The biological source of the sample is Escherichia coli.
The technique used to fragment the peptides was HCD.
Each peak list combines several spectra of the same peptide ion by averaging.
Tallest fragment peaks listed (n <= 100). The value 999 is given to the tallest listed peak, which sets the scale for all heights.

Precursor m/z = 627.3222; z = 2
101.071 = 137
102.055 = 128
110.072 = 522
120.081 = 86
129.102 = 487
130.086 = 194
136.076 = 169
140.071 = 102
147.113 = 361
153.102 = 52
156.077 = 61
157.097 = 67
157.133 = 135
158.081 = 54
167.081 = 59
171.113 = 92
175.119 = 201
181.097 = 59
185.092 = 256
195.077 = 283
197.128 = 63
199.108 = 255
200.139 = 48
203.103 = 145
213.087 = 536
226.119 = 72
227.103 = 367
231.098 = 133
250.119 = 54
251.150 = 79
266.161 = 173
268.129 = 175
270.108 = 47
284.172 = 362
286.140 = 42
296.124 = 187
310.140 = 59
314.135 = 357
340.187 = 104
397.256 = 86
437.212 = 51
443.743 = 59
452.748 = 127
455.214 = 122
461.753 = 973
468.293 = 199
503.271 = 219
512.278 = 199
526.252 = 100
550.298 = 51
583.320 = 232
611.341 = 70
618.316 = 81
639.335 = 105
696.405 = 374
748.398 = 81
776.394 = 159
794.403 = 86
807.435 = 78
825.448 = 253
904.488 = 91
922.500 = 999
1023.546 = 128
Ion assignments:
- 147.113: y1
- 284.172: y2
- 397.256: y3
- 468.293: y4
- 583.320: y5
- 696.405: y6
- 825.448: y7
- 922.500: y8
- 461.753: y8++
- 1023.546: y9
- 512.278: y9++
- 231.098: b2
- 129.102: y1-H2O
- 130.086: y1-NH3
- 266.161: y2-H2O
- 807.435: y7-H2O
- 904.488: y8-H2O
- 452.748: y8-H2O++
- 503.271: y9-H2O++
- 213.087: b2-H2O
- 314.135: b3-H2O
- 102.055: a1
- 203.103: a2
- 618.316: precursor-H2O++
- 171.113: TP-CO internal
- 181.097: TP-H2O internal
- 199.108: TP internal
- 227.103: PE internal
- 251.150: LH internal
- 340.187: PEL internal
- 437.212: DALH internal
- 455.214: PELD internal
- 526.252: PELDA internal
- 639.335: PELDAL internal
- 110.072: immonium H
Likeliest peptide: ETTPELDALHK, probability 99%
Residues whose order the peaks leave open: E1-T2